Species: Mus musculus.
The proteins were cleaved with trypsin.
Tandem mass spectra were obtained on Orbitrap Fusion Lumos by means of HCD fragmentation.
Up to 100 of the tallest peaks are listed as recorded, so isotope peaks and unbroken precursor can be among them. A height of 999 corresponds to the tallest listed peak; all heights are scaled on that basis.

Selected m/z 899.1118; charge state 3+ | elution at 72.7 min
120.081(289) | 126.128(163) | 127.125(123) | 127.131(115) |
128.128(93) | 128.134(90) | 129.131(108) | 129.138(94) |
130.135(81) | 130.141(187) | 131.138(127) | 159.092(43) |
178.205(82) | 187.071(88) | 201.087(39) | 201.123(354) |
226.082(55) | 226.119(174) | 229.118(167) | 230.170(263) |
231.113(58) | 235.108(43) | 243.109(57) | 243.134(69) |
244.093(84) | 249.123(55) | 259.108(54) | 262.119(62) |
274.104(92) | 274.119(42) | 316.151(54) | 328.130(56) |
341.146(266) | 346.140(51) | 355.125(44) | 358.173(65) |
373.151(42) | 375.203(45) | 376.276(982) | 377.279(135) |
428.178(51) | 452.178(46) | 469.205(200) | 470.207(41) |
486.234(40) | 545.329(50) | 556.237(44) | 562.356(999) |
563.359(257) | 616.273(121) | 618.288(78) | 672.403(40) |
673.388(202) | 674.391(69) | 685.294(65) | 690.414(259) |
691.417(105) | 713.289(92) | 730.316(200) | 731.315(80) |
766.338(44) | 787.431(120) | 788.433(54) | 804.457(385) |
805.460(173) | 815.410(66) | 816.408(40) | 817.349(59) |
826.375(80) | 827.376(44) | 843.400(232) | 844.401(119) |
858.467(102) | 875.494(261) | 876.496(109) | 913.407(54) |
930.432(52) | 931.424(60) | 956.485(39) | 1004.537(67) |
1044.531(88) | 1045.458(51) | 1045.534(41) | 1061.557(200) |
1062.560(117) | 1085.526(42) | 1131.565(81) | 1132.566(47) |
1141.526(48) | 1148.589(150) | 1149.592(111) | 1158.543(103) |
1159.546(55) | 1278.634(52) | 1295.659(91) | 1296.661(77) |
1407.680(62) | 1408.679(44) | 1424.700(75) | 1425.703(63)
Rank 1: DLSPQDQFNLIEFSGEANQWK[TMT6plex], very high
Modified residues: a TMT 6/10/11-plex tag on K21
Monoisotopic mass: 2694.3129 Da
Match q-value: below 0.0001
From protein: Inter alpha-trypsin inhibitor, heavy chain 4 (Itih4, A6X935)
Location: 303-323
Organism: Mus musculus
Observed mass: 2694.314 Da
Order taken from the database: D1-L2, P4-Q7
Peak labels: 120.081: immonium F | 126.128: tag reporter | 127.125: tag reporter | 127.131: tag reporter | 128.128: tag reporter | 128.134: tag reporter | 129.131: tag reporter | 129.138: tag reporter | 130.135: tag reporter | 130.141: tag reporter | 131.138: tag reporter | 159.092: immonium W | 187.071: internal GE | 201.087: internal EA | 201.123: a2 | 226.119: internal PQ | 229.118: b2 | 230.170: cleaved tag | 235.108: internal FS | 243.109: internal NQ | 243.134: internal IE | 244.093: internal QD | 262.119: internal FN | 274.104: internal SGE | 316.151: b3 | 341.146: internal PQD | 375.203: internal FNL | 376.276: y1 | 377.279: y1 isotope | 428.178: internal SPQD | 469.205: internal PQDQ | 470.207: internal PQDQ isotope | 545.329: y2-NH3 | 562.356: y2 | 563.359: y2 isotope | 616.273: internal PQDQF | 672.403: y3-H2O | 673.388: y3-NH3 | 674.391: y3-NH3 isotope | 690.414: y3 | 691.417: y3 isotope | 730.316: internal PQDQFN | 731.315: internal PQDQFN isotope | 766.338: b7-H2O | 787.431: y4-NH3 | 788.433: y4-NH3 isotope | 804.457: y4 | 805.460: y4 isotope | 858.467: y5-NH3 | 875.494: y5 | 876.496: y5 isotope | 913.407: b8-H2O | 931.424: b8 | 956.485: y14^2 | 1004.537: y6 | 1044.531: y7-NH3 | 1045.458: b9 | 1045.534: y7-NH3 isotope | 1061.557: y7 | 1062.560: y7 isotope | 1131.565: y8-NH3 | 1132.566: y8-NH3 isotope | 1141.526: b10-NH3 | 1148.589: y8 | 1149.592: y8 isotope | 1158.543: b10 | 1159.546: b10 isotope | 1278.634: y9-NH3 | 1295.659: y9 | 1296.661: y9 isotope | 1407.680: y10-NH3 | 1408.679: y10-NH3 isotope | 1424.700: y10 | 1425.703: y10 isotope